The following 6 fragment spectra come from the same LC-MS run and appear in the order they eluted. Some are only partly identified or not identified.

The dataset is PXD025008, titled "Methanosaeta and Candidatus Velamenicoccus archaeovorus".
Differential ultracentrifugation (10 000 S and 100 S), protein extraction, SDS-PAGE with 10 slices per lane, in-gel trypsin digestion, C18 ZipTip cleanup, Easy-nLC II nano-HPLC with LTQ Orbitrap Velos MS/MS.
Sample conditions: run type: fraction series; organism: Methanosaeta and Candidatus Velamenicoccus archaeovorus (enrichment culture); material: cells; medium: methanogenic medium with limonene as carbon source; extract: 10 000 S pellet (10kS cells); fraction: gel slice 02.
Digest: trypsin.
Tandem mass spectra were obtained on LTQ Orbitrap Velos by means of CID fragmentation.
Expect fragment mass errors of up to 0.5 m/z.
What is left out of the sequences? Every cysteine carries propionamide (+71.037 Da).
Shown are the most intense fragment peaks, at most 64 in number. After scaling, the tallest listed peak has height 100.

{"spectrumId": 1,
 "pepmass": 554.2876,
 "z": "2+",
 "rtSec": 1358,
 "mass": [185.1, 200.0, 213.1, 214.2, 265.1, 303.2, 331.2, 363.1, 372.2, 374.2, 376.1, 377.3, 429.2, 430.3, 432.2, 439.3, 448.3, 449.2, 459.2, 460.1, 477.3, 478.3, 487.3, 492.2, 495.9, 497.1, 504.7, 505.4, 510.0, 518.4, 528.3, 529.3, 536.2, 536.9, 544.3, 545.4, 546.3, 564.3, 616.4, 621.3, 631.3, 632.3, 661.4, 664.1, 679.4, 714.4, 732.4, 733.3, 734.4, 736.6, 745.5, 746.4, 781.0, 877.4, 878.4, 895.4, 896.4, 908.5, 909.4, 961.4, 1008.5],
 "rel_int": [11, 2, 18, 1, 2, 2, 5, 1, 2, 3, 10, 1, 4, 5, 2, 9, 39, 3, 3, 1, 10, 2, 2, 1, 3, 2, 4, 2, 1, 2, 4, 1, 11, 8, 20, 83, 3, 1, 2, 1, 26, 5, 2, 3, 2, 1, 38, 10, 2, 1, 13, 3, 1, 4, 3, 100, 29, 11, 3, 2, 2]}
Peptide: VLYTSN[+0.9840]GPGAK
ID confidence: almost certain, 98%
Precursor mass error: -0.1 ppm
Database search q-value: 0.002
Precursor neutral mass: 1106.561 Da
Peak annotations: a(2) = 185.1, b(2) = 213.1, y(4) = 372.2, b(3) = 376.1, b(3) M+1 = 377.3, y(5) = 429.2, y(9)-H2O++ = 439.3, y(9)++ = 448.3, b(4)-H2O = 459.2, b(4)-H2O M+1 = 460.1, b(4) = 477.3, b(4) M+1 = 478.3, y(10)++ = 504.7, y(6) = 544.3, prec-H2O++ = 545.4, b(5) = 564.3, y(7) = 631.3, y(7) M+1 = 632.3, b(6) = 679.4, y(8) = 732.4, y(8) M+1 = 733.3, y(9)-H2O = 877.4, y(9) = 895.4, y(9) M+1 = 896.4, b(10) = 961.4

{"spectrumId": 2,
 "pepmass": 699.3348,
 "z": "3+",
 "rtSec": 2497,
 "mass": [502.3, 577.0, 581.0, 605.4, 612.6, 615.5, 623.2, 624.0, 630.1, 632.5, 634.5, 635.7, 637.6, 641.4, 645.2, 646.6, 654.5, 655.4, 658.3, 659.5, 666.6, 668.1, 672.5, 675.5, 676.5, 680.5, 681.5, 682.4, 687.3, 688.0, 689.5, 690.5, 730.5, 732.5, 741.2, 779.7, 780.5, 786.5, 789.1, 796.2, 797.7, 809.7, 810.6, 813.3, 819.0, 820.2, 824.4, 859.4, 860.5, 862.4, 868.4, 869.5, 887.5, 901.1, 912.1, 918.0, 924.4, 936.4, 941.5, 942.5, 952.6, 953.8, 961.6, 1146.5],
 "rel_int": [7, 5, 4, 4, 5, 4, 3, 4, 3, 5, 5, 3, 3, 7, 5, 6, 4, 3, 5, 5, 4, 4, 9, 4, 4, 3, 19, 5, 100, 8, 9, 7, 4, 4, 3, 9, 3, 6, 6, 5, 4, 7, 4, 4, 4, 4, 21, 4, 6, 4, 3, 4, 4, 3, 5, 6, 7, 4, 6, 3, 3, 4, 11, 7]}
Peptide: ATGETSQNFN[+0.9840]GTTNGLEVVR
ID confidence: highly likely, 95%
Precursor mass error: +0.4 ppm
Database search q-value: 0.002
Precursor neutral mass: 2094.983 Da
Peak annotations: y(4) = 502.3, y(5) = 615.5, y(6) = 672.5, y(7) = 786.5, y(8) = 887.5, b(9) = 936.4, b(19)++ = 961.6

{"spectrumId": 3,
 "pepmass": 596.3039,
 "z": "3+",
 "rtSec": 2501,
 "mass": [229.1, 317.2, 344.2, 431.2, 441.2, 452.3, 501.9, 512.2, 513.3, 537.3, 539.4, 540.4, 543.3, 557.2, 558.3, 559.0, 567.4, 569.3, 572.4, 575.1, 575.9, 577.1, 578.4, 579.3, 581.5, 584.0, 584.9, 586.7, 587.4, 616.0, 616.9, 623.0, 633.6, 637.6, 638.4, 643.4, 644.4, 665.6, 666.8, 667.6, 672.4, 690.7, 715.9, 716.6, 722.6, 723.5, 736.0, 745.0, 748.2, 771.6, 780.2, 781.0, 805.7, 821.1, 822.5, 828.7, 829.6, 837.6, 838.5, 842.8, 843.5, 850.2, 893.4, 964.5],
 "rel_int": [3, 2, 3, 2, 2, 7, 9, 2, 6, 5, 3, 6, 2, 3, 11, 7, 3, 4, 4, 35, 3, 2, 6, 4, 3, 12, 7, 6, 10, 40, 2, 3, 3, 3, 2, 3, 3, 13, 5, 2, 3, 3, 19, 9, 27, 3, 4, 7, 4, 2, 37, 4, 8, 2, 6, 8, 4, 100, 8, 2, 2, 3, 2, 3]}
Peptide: LN[+0.9840]DNVDIVGM[+15.9949]RPEIGK
ID confidence: highly likely, 95%
Precursor mass error: -1.8 ppm
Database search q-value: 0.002
Precursor neutral mass: 1785.890 Da
Peak annotations: b(2) = 229.1, y(3) = 317.2, b(3) = 344.2, y(8)++ = 452.3, y(9)++ = 501.9, y(5) = 543.3, b(5) = 557.2, y(10)++ = 558.3, y(11)++ = 616.0, b(11)++ = 623.0, y(12)++ = 665.6, b(6) = 672.4, y(13)++ = 722.6, b(13)++ = 736.0, y(14)++ = 780.2, y(15)++ = 837.6

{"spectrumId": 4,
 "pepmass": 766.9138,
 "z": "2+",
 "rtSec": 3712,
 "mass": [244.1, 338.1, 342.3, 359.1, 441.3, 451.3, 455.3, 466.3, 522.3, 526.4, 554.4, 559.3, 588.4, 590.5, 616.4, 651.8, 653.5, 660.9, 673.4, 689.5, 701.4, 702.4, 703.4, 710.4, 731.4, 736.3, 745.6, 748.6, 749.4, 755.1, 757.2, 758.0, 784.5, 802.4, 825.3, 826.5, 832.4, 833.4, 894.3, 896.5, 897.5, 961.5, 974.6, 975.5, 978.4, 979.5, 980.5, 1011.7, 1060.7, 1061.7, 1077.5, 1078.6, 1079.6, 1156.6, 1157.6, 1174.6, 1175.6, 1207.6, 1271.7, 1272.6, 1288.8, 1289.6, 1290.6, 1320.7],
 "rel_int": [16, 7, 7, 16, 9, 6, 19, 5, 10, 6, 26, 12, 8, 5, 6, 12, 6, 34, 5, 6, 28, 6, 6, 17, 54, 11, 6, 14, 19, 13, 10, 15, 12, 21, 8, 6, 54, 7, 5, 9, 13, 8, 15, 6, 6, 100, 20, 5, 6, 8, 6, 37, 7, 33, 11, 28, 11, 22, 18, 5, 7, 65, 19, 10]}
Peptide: LVIEVFTN[+0.9840]GSIDPK
ID confidence: almost certain, 99%
Precursor mass error: -0.2 ppm
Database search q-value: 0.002
Precursor neutral mass: 1531.813 Da
Peak annotations: y(2) = 244.1, y(3)-NH3 = 342.3, y(3) = 359.1, b(4) = 455.3, a(5) = 526.4, b(5) = 554.4, y(5) = 559.3, y(6) = 616.4, y(12)++ = 660.9, a(6) = 673.4, b(6) = 701.4, b(6) M+1 = 702.4, y(13)++ = 710.4, y(7) = 731.4, prec-H2O++ = 758.0, b(7)-H2O = 784.5, b(7) = 802.4, y(8) = 832.4, y(8) M+1 = 833.4, y(9)-H2O = 961.5, b(9) = 974.6, b(9) M+1 = 975.5, y(9) = 979.5, y(9) M+1 = 980.5, y(10)-H2O = 1060.7, b(10) = 1061.7, y(10) = 1078.6, y(10) M+1 = 1079.6, b(11)-H2O = 1156.6, b(11) = 1174.6, b(11) M+1 = 1175.6, y(11) = 1207.6, b(12)-H2O = 1271.7, b(12) = 1289.6, b(12) M+1 = 1290.6, y(12) = 1320.7

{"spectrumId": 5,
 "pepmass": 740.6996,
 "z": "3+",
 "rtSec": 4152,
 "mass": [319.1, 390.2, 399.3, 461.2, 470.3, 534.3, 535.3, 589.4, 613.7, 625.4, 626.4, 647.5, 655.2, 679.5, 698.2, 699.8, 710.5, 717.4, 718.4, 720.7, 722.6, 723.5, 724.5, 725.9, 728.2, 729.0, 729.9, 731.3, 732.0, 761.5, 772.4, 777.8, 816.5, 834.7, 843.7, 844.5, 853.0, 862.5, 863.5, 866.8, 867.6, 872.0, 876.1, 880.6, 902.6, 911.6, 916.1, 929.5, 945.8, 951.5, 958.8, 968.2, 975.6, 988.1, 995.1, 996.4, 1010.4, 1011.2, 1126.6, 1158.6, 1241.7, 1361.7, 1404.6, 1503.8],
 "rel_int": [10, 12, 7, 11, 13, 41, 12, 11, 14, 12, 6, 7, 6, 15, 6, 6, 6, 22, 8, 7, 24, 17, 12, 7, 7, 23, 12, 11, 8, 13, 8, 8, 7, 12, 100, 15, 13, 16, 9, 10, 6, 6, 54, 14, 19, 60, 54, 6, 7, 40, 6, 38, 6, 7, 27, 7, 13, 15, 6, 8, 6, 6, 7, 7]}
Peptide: N[+0.9840]GIIAPDETTLDYVQQAASGR
ID confidence: highly likely, 90%
Precursor mass error: +2.9 ppm
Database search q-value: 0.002
Precursor neutral mass: 2219.077 Da
Peak annotations: y(3) = 319.1, y(4) = 390.2, b(4) = 399.3, y(5) = 461.2, b(5) = 470.3, y(6) = 589.4, y(12)++ = 655.2, y(7) = 717.4, y(7) M+1 = 718.4, y(16)++ = 876.1, b(16)++ = 880.6, y(17)-H2O++ = 902.6, y(17)++ = 911.6, b(17)++ = 916.1, b(18)++ = 951.5, y(18)++ = 968.2, b(19)++ = 995.1, b(11) = 1126.6, b(12) = 1241.7, b(13) = 1404.6, b(14) = 1503.8

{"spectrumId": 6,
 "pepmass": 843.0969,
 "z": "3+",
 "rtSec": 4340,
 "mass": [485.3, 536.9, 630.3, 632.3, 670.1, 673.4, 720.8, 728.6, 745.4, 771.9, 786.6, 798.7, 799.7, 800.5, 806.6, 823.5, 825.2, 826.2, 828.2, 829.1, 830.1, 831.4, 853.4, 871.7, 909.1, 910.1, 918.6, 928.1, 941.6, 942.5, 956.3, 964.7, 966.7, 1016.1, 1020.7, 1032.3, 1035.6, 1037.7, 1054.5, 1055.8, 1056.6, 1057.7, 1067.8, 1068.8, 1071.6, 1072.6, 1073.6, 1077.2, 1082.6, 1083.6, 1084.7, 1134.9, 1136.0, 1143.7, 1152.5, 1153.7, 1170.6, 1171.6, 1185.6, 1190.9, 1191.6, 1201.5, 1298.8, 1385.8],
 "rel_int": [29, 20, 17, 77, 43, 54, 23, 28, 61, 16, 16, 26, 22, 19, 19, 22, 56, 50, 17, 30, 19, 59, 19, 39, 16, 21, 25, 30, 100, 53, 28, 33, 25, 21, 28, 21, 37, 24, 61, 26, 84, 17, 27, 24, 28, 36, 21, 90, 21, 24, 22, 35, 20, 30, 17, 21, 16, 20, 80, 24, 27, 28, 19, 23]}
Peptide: EIGNNASLANVSWVNN[+0.9840]GLGQIDIK
ID confidence: more likely than not, 80%
Could also be: EIGNNASLANVSWVN[+0.9840]NGLGQIDIK - less likely, 5%; something unlisted - less likely, 15%
Localization is not certain.
Precursor neutral mass: 2526.269 Da
Peak annotations, taking the likeliest candidate: y(10)++ = 536.9, b(13)-H2O++ = 670.1, y(6) = 673.4, b(14)++ = 728.6, y(7) = 786.6, b(9)-NH3 = 853.4, b(17)++ = 871.7, b(18)++ = 928.1, b(20)++ = 1020.7, y(10) = 1072.6, y(10) M+1 = 1073.6, b(21)++ = 1077.2, b(11) = 1083.6, b(22)++ = 1134.9, b(12) = 1170.6, y(11) = 1171.6